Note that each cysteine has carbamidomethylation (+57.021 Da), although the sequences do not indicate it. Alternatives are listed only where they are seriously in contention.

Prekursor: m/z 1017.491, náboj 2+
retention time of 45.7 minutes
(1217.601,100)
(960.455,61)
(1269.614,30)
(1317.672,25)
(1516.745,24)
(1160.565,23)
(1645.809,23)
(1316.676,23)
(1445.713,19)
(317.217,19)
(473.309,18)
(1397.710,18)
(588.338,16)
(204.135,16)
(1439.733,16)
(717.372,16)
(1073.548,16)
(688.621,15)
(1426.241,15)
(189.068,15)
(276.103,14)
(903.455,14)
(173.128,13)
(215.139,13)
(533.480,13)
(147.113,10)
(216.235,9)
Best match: GMSIEAEVGSIGGEEDGVIGK
P(correct): 99%
PTMs: none
Chemical formula: C84H140N22O34S
Explained intensity: 76%
Bond coverage: 17 of 20
Source protein: Fructose-1,6-bisphosphate aldolase, class II (fba, B0MEJ1)
Residues: 129-149
Species: Anaerostipes caccae
Measured neutral mass: 2032.967 Da
Order taken from the database: G1-M2, G13-E14, G17-V18
What each peak is:
(1217.601,100) "y13"
(960.455,61) "y10"
(1269.614,30) "n/a"
(1317.672,25) "y14 isotope"
(1516.745,24) "y16"
(1160.565,23) "y12"
(1645.809,23) "y17"
(1316.676,23) "y14"
(1445.713,19) "y15"
(317.217,19) "y3"
(473.309,18) "y5"
(1397.710,18) "n/a"
(588.338,16) "y6"
(204.135,16) "y2"
(1439.733,16) "n/a"
(717.372,16) "y7"
(1073.548,16) "y11"
(688.621,15) "n/a"
(1426.241,15) "n/a"
(189.068,15) "b2"
(276.103,14) "b3"
(903.455,14) "y9"
(173.128,13) "n/a"
(215.139,13) "n/a"
(533.480,13) "n/a"
(147.113,10) "y1"
(216.235,9) "n/a"

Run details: The study covers Anaerostipes caccae and Pseudoramibacter alactolyticus. Sample conditions: material: cells; time: mid-exponential phase. Proteins were subjected to digestion with trypsin. Fragmentation was carried out by HCD, with Q Exactive as the instrument.